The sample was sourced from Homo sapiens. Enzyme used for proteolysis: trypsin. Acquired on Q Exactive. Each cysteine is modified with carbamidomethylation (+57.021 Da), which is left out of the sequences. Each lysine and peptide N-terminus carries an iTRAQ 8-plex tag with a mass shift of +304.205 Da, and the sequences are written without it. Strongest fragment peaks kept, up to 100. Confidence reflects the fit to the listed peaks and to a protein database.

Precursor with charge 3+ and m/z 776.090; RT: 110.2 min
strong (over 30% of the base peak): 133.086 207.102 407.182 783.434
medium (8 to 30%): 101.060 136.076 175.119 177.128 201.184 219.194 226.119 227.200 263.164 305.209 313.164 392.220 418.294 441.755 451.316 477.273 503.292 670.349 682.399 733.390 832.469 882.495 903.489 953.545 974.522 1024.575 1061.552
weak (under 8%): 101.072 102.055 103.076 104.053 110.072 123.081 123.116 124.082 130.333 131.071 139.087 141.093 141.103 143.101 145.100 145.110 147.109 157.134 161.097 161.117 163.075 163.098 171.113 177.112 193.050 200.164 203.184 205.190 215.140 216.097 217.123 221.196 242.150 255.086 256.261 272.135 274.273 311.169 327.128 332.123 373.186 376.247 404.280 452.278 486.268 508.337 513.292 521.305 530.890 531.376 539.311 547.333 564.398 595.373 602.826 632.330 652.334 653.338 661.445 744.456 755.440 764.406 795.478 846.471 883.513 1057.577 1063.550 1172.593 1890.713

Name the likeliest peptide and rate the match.
FSMLVAAIQSAGLTETLNR
Certainty: near certain

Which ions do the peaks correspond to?
175.119 = y1; 503.292 = y4; 632.330 = y5; 733.390 = y6; 846.471 = y7; 903.489 = y8; 974.522 = y9; 1061.552 = y10; 452.278 = b1; 539.311 = b2; 670.349 = b3; 783.434 = b4; 882.495 = b5; 953.545 = b6; 1024.575 = b7; 272.135 = y2-NH3; 486.268 = y4-NH3; 1172.593 = y11-NH3; 521.305 = b2-H2O; 652.334 = b3-H2O; 755.440 = a4; 216.097 = internal-SAG; 242.150 = internal-VAA; 101.072 = immonium Q; 102.055 = immonium E; 104.053 = immonium M; 305.209 = intact tag